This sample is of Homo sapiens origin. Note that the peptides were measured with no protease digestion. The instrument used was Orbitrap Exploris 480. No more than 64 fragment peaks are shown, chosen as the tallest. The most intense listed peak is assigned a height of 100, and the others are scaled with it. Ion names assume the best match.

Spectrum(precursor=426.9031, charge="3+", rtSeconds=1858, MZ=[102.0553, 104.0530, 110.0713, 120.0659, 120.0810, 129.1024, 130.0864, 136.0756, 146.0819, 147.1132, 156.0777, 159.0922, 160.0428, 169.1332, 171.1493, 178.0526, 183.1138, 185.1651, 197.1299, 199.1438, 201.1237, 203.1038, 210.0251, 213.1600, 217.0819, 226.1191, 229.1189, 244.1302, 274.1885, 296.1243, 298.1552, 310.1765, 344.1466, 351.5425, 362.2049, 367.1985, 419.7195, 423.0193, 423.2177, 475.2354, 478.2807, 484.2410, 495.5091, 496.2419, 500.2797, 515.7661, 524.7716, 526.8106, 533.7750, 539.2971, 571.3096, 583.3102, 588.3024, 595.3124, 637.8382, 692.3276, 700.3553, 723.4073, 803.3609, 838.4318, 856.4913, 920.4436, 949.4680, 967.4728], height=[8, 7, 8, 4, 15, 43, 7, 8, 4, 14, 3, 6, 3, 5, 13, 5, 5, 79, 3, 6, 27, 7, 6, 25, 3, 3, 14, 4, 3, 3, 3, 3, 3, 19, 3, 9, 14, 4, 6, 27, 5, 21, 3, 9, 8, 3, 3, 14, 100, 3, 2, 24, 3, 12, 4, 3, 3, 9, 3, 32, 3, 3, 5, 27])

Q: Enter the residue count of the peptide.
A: 11 residues long.

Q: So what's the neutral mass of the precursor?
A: With 1.00728 as the proton mass, (m/z − 1.00728) × 3 = 1277.687 Da.

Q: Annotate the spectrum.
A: 533.7750 = y(9)++, 185.1651 = a(2), 129.1024 = y(1)-H2O, 838.4318 = y(7), 967.4728 = y(8), 201.1237 = VE-CO internal, 475.2354 = y(8)-H2O++, 213.1600 = b(2), 583.3102 = y(10)++, 484.2410 = y(8)++, 147.1132 = y(1), 419.7195 = y(7)++, 229.1189 = VE internal, 171.1493 = VV-CO internal, 595.3124 = y(5), 367.1985 = y(3), 723.4073 = y(6), 496.2419 = y(4), 136.0756 = Imm-Y, 102.0553 = Imm-E, 130.0864 = y(1)-NH3, 199.1438 = VV internal, 949.4680 = y(8)-H2O, 244.1302 = DK internal, 362.2049 = y(6)++, 524.7716 = y(9)-H2O++, 344.1466 = VED internal, 298.1552 = y(5)++, 310.1765 = y(2)

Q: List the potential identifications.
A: LVVEDKVEGYK
Certainty: very strong
Next best: n/a